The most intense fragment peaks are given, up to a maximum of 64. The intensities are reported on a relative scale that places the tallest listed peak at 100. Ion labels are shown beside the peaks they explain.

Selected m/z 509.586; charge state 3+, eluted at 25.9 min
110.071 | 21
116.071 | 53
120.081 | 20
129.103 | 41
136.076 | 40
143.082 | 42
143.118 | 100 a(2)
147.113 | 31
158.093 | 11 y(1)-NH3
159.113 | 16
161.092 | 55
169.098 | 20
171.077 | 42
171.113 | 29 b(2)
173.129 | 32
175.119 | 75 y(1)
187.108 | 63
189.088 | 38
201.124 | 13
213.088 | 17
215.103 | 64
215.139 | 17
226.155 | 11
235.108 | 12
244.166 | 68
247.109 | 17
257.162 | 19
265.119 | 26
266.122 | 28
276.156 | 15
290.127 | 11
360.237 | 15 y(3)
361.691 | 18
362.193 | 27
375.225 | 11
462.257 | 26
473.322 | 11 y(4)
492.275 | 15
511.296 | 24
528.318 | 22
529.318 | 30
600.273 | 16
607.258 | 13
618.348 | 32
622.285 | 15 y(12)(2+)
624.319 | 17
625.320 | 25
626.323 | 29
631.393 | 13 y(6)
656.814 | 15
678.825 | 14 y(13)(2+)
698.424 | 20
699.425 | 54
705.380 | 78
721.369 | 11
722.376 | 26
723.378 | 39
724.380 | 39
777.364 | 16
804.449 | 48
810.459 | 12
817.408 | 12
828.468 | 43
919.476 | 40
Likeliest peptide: GILAADESTGTIGKR plus a calcium ion in place of two protons (+37.947 Da), site not determined - low, 40% / none of these - low, 60%
Measured neutral mass: 1525.736 Da

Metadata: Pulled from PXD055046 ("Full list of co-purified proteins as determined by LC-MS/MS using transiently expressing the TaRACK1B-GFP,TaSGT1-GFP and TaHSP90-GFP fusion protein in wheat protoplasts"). Species: Triticum aestivum. Conditions of this sample: material: protoplasts; genotype: transient expression of TaSGT1-GFP; treatment: bait TaSGT1-GFP; time: 16 h after transfection; extract: immunoprecipitation eluate. Digested with trypsin. Fragment ions were generated by HCD.